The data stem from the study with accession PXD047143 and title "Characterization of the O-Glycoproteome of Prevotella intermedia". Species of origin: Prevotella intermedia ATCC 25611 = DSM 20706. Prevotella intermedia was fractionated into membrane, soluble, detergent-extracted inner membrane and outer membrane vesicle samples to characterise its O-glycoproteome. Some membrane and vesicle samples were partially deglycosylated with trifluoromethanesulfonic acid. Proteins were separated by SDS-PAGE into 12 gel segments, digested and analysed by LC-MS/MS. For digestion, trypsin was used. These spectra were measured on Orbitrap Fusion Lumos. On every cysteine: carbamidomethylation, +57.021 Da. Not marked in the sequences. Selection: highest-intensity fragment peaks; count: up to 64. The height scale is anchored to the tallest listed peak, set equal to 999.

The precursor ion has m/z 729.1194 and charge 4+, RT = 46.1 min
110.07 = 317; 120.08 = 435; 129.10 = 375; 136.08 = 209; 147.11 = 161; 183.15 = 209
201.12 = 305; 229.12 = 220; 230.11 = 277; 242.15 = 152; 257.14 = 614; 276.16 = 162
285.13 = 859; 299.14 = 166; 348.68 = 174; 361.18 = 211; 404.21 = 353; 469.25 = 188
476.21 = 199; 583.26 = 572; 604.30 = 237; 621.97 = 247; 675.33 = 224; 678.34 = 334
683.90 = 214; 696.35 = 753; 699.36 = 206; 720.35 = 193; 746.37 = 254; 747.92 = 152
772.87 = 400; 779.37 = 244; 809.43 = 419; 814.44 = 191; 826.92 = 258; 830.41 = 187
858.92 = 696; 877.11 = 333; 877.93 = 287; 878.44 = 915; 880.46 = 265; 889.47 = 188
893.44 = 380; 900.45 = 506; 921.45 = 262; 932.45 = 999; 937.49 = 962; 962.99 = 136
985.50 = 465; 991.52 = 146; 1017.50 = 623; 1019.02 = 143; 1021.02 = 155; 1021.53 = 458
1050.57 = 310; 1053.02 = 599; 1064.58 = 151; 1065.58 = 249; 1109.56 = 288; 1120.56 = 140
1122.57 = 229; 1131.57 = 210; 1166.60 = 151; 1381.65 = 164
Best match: HFPNSLLAGIFGFDKM(+15.99)TKFAAAEGAEK (prob. 99%)
Modifications: oxidation on M16; Calculated monoisotopic mass: 2912.4531 Da; Share of listed intensity explained: 72%; Backbone bonds with an ion: 19 of 26; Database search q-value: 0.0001
Assignments:
110.07,imm H
120.08,imm F
129.10,y1-H2O
147.11,y1
201.12,int(SL)
242.15,int(LAG)
257.14,a2
276.16,y2
285.13,b2
299.14,int(PNS)
348.68,b6++
404.21,y4
469.25,b9++
583.26,b5
604.30,y6
621.97,y17+++
675.33,y7
678.34,b6-H2O
696.35,b6
699.36,y13++
746.37,y8
809.43,b7
826.92,y16-CH4SO++
830.41,y15++
858.92,y16++
877.11,y25+++
880.46,b8
893.44,y9
900.45,y17-CH4SO++
932.45,y17++
937.49,b9
985.50,y19-CH4SO++
1017.50,y19++
1021.02,y20-CH4SO++
1021.53,y10
1050.57,b10
1053.02,y20++
1109.56,y21++
1122.57,y11